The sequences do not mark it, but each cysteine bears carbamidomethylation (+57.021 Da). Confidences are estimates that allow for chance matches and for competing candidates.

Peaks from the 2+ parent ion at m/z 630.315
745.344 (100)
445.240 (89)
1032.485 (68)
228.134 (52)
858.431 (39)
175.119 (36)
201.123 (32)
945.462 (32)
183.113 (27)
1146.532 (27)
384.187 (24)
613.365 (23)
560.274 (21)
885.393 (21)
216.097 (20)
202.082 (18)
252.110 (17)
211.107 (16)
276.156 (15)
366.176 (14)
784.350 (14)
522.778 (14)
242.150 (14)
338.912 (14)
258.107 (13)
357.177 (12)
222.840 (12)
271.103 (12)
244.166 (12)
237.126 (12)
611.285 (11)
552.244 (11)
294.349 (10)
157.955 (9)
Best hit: INSSIGQDPNSK, probability 0.99
Modified residues: none
Monoisotopic mass: 1258.6153 Da
Matched intensity: 63%
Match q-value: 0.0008
Precursor neutral mass: 1258.615 Da
Stretches of unproven order: G6-Q7, P9-K12
Marked peaks: 445.240 y4, 560.274 y5, 745.344 y7, 858.431 y8, 945.462 y9, 1032.485 y10, 1146.532 y11, 228.134 b2, 211.107 b2-NH3, 384.187 b4-H2O, 183.113 int(SI-H2O), 201.123 int(SI), 202.082 int(NS)

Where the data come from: The sample analysed here came from Nicotiana benthamiana. The sample: material: leaf; treatment: biotin labelling; time: 2 h; extract: streptavidin enrichment of biotinylated proteins. The sample was digested using trypsin. Fragmentation by HCD; spectra measured on Q Exactive.